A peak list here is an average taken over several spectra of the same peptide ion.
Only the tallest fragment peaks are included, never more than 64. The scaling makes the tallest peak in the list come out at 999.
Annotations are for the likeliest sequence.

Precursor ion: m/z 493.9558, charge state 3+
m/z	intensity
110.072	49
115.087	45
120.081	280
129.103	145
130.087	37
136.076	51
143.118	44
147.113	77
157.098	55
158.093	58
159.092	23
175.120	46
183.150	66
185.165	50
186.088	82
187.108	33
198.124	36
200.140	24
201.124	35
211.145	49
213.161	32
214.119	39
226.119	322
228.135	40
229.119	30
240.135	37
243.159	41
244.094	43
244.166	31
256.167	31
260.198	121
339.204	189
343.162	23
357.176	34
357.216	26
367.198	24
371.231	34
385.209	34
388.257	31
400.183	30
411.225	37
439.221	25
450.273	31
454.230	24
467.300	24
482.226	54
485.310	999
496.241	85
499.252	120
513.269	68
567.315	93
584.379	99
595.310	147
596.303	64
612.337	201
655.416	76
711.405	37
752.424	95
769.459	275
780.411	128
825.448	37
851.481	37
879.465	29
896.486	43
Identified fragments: 147.113 y1 | 260.198 y2 | 388.257 y3 | 485.310 y4 | 243.159 y4^2 | 584.379 y5 | 655.416 y6 | 769.459 y7 | 157.098 b2 | 256.167 b3 | 385.209 b4 | 499.252 b5 | 612.337 b6 | 711.405 b7 | 825.448 b8 | 896.486 b9 | 130.087 y1-NH3 | 371.231 y3-NH3 | 467.300 y4-H2O | 367.198 b4-H2O | 482.226 b5-NH3 | 595.310 b6-NH3 | 879.465 b9-NH3 | 129.103 a2 | 357.216 a4 | 158.093 int. NA-CO | 185.165 int. LV-CO | 186.088 int. NA | 198.124 int. PQ-CO | 200.140 int. NL-CO | 201.124 int. VE-CO | 213.161 int. LV | 214.119 int. VN | 226.119 int. PQ | 228.135 int. NL | 229.119 int. VE | 244.094 int. EN | 339.204 int. PQL | 343.162 int. VEN | 357.176 int. ENL | 400.183 int. GVEN | 596.303 b6-NH3 iso1
Rank 1: VGVENLVNAVPQLK (near certain, 99%)
Theoretical neutral mass: 1478.8457 Da
Explained intensity: 74%
Bonds covered: 12 of 13
Protein: L-asparaginase 2 (ansB, P00805)
Species: Escherichia coli
Order taken from the database: V1-G2

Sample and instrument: Taxonomy: Escherichia coli. The method of fragmentation was HCD.